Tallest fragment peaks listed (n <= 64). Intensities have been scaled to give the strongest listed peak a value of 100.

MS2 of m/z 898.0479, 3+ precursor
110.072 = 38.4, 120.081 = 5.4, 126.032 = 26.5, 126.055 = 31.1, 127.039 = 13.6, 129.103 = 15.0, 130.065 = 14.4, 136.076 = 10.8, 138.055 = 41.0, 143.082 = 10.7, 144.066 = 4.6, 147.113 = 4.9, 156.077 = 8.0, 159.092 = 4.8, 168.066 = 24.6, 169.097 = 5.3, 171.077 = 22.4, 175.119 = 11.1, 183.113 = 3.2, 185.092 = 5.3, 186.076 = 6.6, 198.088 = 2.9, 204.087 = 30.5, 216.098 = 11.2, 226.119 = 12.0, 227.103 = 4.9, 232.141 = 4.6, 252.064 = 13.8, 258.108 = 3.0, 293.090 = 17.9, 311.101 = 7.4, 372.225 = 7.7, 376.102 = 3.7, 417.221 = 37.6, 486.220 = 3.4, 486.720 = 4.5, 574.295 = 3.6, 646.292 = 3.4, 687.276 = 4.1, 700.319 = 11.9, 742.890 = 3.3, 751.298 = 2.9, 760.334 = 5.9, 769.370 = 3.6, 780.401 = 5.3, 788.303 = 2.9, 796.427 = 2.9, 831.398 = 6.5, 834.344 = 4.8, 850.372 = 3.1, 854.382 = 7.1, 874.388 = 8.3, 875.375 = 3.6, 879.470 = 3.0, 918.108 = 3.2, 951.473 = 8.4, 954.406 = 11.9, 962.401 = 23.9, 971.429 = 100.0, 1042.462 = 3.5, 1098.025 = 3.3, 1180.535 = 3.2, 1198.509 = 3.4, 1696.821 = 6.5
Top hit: NGDYVHFQWTGSNTNPNNNDGQGR - 0.90
Molecular formula: C112H158N38O41
Bond coverage: 6 of 23
Precursor neutral mass: 2691.122 Da
Order taken from the database: N1-N15, P16-N17, N19-D20, G21-Q22
Labelled peaks:
| m/z | ion |
|---|---|
| 175.119 | y1 |
| 232.141 | y2 |
| 417.221 | y4 |
| 646.292 | y6 |
| 760.334 | y7 |
| 971.429 | y9 |
| 486.220 | y9^2+ |
| 954.406 | y9-NH3 |
| 110.072 | Imm-H |
| 120.081 | Imm-F |
| 136.076 | Imm-Y |
| 159.092 | Imm-W |

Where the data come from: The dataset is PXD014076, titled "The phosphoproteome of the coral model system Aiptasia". The biological material was derived from Exaiptasia diaphana. Phosphoproteomics of the sea anemone Aiptasia comparing aposymbiotic (symbiont-free) and symbiotic anemones. The sample: material: whole anemones; extract: TiO2 phosphopeptide enrichment after high pH fractionation. Enzyme used for proteolysis: trypsin. Fragment m/z values are singly charged equivalents where a charge could be assigned, and as recorded otherwise.